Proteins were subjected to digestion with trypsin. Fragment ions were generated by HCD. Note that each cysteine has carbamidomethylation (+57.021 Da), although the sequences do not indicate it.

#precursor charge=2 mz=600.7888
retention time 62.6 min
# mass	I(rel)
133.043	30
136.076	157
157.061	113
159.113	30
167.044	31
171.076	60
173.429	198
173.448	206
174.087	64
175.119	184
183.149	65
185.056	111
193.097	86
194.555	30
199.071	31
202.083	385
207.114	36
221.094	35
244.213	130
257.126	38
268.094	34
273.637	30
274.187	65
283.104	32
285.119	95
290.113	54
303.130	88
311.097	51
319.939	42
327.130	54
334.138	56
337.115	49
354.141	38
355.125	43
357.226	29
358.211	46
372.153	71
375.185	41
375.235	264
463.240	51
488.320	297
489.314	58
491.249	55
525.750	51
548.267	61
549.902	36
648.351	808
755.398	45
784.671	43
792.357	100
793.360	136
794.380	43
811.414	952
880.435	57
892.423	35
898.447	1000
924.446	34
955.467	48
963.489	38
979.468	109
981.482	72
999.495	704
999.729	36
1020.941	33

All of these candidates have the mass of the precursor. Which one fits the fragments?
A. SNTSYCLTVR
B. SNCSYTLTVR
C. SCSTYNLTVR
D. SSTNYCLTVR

Candidate A. Matched b and y ions per candidate: 10 for A, 6 for B, 4 for C and 7 for D.

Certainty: 99%
Interpreted peaks: Imm-C(cam) = 133.043 | Imm-Y = 136.076 | a(2) = 174.087 | y(1) = 175.119 | b(2)-NH3 = 185.056 | b(2) = 202.083 | y(2) = 274.187 | b(3)-H2O = 285.119 | b(3) = 303.130 | y(3)-H2O = 357.226 | y(3)-NH3 = 358.211 | b(4)-H2O = 372.153 | y(3) = 375.235 | y(4) = 488.320 | y(8)-H2O++ = 491.249 | y(9)-H2O++ = 548.267 | y(5) = 648.351 | y(6) = 811.414 | y(7)-H2O = 880.435 | y(7) = 898.447 | y(8)-H2O = 981.482 | y(8) = 999.495